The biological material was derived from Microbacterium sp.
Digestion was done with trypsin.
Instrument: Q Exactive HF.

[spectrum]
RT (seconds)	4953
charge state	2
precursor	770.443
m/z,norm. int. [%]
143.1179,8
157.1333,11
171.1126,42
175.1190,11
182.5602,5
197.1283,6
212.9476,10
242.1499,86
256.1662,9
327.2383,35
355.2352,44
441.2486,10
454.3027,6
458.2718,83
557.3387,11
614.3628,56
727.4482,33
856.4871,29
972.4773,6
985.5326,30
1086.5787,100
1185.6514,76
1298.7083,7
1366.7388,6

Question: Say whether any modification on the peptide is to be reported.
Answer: Nope.

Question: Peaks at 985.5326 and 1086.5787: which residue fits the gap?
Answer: The distance between the peaks is 101.0461, which fits the residue mass of threonine (T), 101.0477.

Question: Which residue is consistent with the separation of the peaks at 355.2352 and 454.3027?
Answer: They sit 99.0675 apart, and that matches valine (V) (residue mass 99.0684).

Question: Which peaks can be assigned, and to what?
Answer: y1 175.1190, y4 458.2718, y5 557.3387, y6 614.3628, y7 727.4482, y8 856.4871, y9 985.5326, y10 1086.5787, y11 1185.6514, b2 171.1126, b3 242.1499, b4 355.2352, b5 454.3027, y4-NH3 441.2486, a2 143.1179, a4 327.2383, int VP 197.1283, int AAI 256.1662

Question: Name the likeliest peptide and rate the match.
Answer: VAAIVTEELGVPVSR
Estimated probability: 0.99